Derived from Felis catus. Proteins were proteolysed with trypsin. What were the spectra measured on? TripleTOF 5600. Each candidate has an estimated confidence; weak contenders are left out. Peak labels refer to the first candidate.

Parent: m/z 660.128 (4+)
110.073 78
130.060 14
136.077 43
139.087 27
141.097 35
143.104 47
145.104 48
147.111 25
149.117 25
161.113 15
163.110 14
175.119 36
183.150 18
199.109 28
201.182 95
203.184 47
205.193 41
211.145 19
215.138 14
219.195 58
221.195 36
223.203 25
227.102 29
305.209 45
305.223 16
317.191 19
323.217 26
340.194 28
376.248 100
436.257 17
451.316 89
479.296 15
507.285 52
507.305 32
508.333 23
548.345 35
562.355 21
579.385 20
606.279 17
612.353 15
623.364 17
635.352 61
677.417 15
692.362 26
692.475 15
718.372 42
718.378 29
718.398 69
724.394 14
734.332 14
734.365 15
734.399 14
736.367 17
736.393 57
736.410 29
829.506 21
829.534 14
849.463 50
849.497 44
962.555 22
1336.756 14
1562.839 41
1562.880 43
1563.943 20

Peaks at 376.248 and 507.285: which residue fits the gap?
Subtraction gives 131.037, which matches the residue mass of methionine (M) (131.040).

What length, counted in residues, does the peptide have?
Number of residues: 17.

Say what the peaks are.
mz,ion
110.073,H immonium
305.209,whole tag
376.248,b1
451.316,y1
479.296,y5^2
507.285,b2
562.355,y2-17
579.385,y2
612.353,y7^2
635.352,b3
718.378,b4-18
724.394,y9-18^2
736.393,b4
829.506,y4
849.497,b5
962.555,b6
1336.756,y8
1562.839,y10

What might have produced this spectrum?
#1 (itraq8)-AMQTLILPELEHQHLQK(itraq8) 0.99